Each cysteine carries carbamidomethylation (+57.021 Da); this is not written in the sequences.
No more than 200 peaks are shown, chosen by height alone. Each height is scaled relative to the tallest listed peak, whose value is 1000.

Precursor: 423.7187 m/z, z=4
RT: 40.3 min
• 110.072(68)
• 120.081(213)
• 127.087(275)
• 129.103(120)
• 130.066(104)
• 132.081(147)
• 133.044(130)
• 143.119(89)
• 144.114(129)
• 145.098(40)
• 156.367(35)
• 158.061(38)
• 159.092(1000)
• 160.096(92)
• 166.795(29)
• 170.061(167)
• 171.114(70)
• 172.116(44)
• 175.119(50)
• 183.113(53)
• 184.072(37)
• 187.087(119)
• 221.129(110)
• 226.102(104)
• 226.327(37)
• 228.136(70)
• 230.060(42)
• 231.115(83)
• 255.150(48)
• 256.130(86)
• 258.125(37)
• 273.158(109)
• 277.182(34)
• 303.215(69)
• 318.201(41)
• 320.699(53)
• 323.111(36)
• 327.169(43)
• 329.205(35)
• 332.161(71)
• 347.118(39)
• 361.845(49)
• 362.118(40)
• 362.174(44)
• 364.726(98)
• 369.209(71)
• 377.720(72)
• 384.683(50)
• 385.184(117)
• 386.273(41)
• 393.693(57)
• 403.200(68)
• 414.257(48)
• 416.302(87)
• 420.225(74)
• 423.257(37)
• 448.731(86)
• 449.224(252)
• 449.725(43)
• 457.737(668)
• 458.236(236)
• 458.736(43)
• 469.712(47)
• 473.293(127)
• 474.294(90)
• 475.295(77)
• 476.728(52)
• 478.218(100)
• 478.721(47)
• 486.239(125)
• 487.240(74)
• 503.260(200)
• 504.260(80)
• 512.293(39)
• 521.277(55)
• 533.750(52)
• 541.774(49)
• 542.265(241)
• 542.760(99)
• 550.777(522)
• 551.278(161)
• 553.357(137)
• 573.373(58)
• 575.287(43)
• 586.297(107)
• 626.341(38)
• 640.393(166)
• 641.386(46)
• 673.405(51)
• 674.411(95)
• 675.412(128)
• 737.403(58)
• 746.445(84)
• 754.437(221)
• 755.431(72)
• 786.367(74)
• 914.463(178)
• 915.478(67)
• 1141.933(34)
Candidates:
  [+43.0058]-KTFTAWCNSHLRK 0.80
  K[+43.0058]TFTAWCNSHLRK 0.05
The site of the modification is ambiguous.
Measured neutral mass: 1690.846 Da
Marked peaks for the first candidate: 303.215 (y2), 416.302 (y3), 553.357 (y4), 277.182 (y4^2), 640.393 (y5), 320.699 (y5^2), 754.437 (y6), 377.720 (y6^2), 914.463 (y7), 457.737 (y7^2), 550.777 (y8^2), 586.297 (y9^2), 273.158 (b2), 420.225 (b3), 521.277 (b4), 469.712 (b7^2), 129.103 (y1-H2O), 737.403 (y6-NH3), 369.209 (y6-NH3^2), 448.731 (y7-H2O^2), 449.224 (y7-NH3^2), 541.774 (y8-H2O^2), 542.265 (y8-NH3^2), 255.150 (b2-H2O), 256.130 (b2-NH3), 403.200 (b3-NH3), 503.260 (b4-H2O), 575.287 (b5-NH3), 144.114 (a1), 258.125 (int. AW), 347.118 (int. WC), 110.072 (H immonium), 120.081 (F immonium), 133.044 (C(cam) immonium), 159.092 (W immonium), 160.096 (W immonium M+1), 449.725 (y7-NH3^2 M+1), 458.236 (y7^2 M+1), 458.736 (y7^2 M+2), 504.260 (b4-H2O M+1), 551.278 (y8^2 M+1)

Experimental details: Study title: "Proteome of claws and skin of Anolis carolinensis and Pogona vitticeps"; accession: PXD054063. The study covers Anolis carolinensis and Pogona vitticeps. Tissue lysed in urea/thiourea/CHAPSO/DTT at 70 °C, homogenized, reduced, alkylated, SP3 bead cleanup, trypsin/LysC digestion, SPE; nano-LC Ultimate 3000 with Orbitrap Exploris 480 and FAIMS. Experimental condition: material: back skin. Proteolysis was carried out with trypsin. Instrument and fragmentation method: Orbitrap Exploris 480, HCD.